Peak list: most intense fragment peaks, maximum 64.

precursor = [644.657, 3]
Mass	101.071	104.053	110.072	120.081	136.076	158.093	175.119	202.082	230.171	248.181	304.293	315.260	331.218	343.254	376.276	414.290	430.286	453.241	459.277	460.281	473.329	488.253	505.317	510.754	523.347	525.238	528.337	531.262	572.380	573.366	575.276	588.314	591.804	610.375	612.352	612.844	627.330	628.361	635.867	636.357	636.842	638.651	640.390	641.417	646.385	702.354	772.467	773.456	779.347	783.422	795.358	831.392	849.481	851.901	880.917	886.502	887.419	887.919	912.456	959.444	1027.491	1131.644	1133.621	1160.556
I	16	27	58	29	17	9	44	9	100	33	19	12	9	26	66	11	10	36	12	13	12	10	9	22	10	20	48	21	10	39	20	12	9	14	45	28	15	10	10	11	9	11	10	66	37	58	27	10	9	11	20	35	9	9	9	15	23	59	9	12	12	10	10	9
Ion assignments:
ion	m/z
y1	376.276
y2	523.347
y3	610.375
y6++	510.754
y7++	575.276
y11++	795.358
b1	343.254
b2	430.286
b5	783.422
b6	912.456
b7++	525.238
a1	315.260
precursor-H2O+++	638.651
imm H	110.072
imm F	120.081
intact tag	230.171
Proposed sequence: [+229.1629]-ISHSEEDC[+57.0215]LSFK[+229.1629] with a sodium ion in place of a proton (+21.982 Da) (unlocalised) (fairly high, 90%)
From protein: Complement C3 (C3, P01026); Protein positions: 1451-1462; Species: Rattus norvegicus

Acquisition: The sample was taken from Rattus norvegicus. Sample details: material: adenohypophysis; multiplexed conditions: negative control and GnRH (gonadorelin) treated. Proteolytic enzyme: trypsin. Run on Q Exactive HF, fragmented with HCD.